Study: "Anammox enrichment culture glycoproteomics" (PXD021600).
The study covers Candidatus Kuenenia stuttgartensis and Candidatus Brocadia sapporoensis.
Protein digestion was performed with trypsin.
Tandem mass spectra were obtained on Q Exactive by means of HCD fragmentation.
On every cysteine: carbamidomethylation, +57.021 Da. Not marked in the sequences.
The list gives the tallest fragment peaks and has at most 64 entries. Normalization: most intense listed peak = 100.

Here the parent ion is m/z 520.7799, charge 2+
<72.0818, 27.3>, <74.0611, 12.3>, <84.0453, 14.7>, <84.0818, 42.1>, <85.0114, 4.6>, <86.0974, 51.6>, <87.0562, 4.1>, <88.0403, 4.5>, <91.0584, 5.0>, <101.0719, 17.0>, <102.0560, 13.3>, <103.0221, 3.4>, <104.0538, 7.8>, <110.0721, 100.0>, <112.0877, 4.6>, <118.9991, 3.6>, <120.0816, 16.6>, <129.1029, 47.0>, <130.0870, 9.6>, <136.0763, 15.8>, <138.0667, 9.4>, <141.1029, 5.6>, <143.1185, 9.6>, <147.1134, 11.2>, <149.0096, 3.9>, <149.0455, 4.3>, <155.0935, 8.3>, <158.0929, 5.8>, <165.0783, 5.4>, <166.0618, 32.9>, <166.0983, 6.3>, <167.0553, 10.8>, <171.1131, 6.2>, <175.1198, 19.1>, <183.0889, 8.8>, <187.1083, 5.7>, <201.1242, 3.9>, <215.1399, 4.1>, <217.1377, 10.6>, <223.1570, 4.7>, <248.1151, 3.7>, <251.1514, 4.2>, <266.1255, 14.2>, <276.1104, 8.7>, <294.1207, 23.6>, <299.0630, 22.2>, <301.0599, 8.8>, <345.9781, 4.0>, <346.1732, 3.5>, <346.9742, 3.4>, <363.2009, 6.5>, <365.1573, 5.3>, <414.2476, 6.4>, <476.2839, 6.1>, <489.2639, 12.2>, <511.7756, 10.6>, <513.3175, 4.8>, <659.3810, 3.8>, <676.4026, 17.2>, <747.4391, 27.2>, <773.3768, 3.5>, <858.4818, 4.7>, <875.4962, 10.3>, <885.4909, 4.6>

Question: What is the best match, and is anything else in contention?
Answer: (fo)-HQASLLTSR
Certainty: 90%
Alternatives: none close

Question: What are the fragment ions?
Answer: 74.0611: immonium T | 84.0453: immonium Q-NH3 | 86.0974: immonium L/I | 101.0719: immonium Q | 110.0721: immonium H | 112.0877: immonium R-NH3 | 138.0667: a(1) | 158.0929: y(1)-NH3 | 166.0618: b(1) | 175.1198: y(1) | 201.1242: internal SL | 215.1399: internal LT | 266.1255: a(2) | 276.1104: b(2)-H2O | 294.1207: b(2) | 346.1732: y(3)-NH3 | 363.2009: y(3) | 365.1573: b(3) | 476.2839: y(4) | 511.7756: precursor-H2O++ | 659.3810: y(6)-NH3 | 676.4026: y(6) | 747.4391: y(7) | 875.4962: y(8)

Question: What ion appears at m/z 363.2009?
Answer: At m/z 363.2009 the ion is y(3), which denotes the last 3 residues (TSR), charge 1+.

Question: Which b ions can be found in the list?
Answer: b1, b2 and b3.

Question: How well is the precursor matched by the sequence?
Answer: Against the calculated m/z of 520.7778, the error is +4.0 ppm.